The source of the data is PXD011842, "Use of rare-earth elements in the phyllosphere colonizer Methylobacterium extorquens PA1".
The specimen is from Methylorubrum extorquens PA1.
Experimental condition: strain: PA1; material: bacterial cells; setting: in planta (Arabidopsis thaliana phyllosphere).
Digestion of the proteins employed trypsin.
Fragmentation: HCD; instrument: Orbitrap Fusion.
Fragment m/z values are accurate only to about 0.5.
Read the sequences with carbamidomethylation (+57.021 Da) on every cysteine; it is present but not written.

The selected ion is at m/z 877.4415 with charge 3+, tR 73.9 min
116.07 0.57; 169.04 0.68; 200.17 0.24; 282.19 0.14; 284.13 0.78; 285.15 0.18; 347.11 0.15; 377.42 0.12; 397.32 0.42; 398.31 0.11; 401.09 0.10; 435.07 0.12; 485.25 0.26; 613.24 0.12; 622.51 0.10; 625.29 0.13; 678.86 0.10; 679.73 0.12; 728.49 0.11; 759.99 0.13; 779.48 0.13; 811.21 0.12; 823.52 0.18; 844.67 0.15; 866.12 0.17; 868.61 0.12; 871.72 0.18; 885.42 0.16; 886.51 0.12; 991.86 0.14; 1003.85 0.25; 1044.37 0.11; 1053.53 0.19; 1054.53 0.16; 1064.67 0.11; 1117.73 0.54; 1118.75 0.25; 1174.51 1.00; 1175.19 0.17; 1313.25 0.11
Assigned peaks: y1 at 116.07 | y3 at 284.13 | y4 at 397.32 | y6 at 625.29 | b5 at 485.25 | b9 at 885.42 | b14++ at 678.86 | b15++ at 728.49 | b20++ at 1003.85 | b22++ at 1117.73 | b23++ at 1174.51 | y2-H2O at 169.04 | y21-H2O++ at 1064.67 | a2 at 200.17 | parent-H2O+++ at 871.72 | y4 M+1 at 398.31
Call: RADAAAESLPSTDAVLDGQHVELPAP (highly likely)
Precursor error: +1.6 ppm
Matched intensity: 63%
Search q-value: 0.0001
Protein match: Threonine--tRNA ligase (thrS, A0A2N9AS65)
Precursor neutral mass: 2629.303 Da
Order not shown by the fragments: R1-A5, A6-L9, P10-A14, L16-H20, V21-E22, P24-A25